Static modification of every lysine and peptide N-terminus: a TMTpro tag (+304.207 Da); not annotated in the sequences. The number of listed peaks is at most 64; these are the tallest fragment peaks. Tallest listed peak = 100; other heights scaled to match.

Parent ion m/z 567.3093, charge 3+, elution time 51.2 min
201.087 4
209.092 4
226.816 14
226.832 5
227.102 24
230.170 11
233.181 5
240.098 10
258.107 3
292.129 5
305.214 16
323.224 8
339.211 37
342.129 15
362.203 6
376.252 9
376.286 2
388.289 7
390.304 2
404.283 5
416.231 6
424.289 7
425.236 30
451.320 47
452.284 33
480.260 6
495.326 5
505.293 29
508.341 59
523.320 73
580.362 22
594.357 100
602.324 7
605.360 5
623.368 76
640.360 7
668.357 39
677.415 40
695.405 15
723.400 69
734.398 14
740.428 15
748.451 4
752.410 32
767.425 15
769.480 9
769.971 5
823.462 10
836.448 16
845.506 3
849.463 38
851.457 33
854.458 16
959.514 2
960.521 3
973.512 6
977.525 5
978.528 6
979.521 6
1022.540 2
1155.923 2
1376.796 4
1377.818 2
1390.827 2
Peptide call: FAAEQPEN[Deamidated]GK (0.99)
Formula: C63[13C]14H120N14[15N]4O24; Mass error: -0.8 ppm
Labelled peaks:
mz,ion
201.087,int. AE
209.092,int. PE-18
227.102,int. PE
240.098,int. EQ-18
258.107,int. EQ
305.214,tag ion
342.129,int. PEN[Deamidated]
416.231,y5-18^2
424.289,a1
425.236,y5^2
451.320,y1
452.284,b1
480.260,y6-18^2
495.326,a2
508.341,y2
523.320,b2
594.357,b3
605.360,y3-18
623.368,y3
695.405,a4
723.400,b4
734.398,y4-18
752.410,y4
823.462,a5
849.463,y5
851.457,b5
959.514,y6-18
977.525,y6
978.528,y6 13C

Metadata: Proteolytic enzyme: trypsin. The measurements were made on Orbitrap Fusion Lumos.